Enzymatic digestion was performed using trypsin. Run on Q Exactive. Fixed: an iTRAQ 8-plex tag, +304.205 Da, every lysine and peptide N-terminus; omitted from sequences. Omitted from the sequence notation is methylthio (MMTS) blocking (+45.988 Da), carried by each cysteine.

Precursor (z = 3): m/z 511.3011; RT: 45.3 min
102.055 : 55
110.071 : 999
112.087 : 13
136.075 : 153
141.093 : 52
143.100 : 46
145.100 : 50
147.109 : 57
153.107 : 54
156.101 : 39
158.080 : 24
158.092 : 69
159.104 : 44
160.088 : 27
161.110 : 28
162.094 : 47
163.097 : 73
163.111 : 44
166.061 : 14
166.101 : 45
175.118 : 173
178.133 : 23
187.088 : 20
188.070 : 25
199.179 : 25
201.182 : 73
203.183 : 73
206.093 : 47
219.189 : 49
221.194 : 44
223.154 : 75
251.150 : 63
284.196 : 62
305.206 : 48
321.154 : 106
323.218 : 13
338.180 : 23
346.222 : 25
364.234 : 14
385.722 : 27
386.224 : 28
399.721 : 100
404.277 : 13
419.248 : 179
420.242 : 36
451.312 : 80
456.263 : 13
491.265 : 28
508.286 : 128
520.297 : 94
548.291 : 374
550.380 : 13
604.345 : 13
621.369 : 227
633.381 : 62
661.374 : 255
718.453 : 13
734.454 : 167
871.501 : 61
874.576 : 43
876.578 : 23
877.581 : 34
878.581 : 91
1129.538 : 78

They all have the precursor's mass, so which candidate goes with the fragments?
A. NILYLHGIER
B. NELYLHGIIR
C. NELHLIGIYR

NELHLIGIYR, option C. Ion matches (b and y): 2 for A, 5 for B and 11 for C.

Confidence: 99%
Ions assigned:
- 110.071: imm(H)
- 548.291: b2
- 661.374: b3
- 621.369: y5
- 419.248: b1
- 175.118: y1
- 734.454: y6
- 136.075: imm(Y)
- 508.286: y4
- 321.154: y2-NH3
- 399.721: b4²⁺
- 520.297: a2
- 223.154: internal LH-CO
- 158.092: y1-NH3
- 251.150: internal LH
- 284.196: internal LIG
- 633.381: a3
- 871.501: y7
- 102.055: imm(E)
- 491.265: y4-NH3
- 338.180: y2
- 364.234: internal LHL
- 112.087: imm(R-NH3)
- 456.263: b5²⁺
- 604.345: y5-NH3